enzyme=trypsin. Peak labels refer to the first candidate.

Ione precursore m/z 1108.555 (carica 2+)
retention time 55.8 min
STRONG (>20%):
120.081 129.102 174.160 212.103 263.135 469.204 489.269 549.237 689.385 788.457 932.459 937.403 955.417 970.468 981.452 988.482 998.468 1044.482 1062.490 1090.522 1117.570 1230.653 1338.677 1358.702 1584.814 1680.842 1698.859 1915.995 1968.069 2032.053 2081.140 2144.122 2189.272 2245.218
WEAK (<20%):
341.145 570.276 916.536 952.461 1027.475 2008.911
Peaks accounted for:
489.269 y4
689.385 y6 +SI
788.457 y7 +V
1117.570 y10 +DDV
1230.653 y11 +L
1358.702 y12 +Q
1584.814 y14 +PE
1698.859 y15 +N
129.102 y1-H2O
1680.842 y15-H2O
341.145 internal NPE
469.204 internal NPEQ
120.081 immonium F
Likeliest peptide: DFVRNPEQLDDVVSILNDK
ID confidence: medium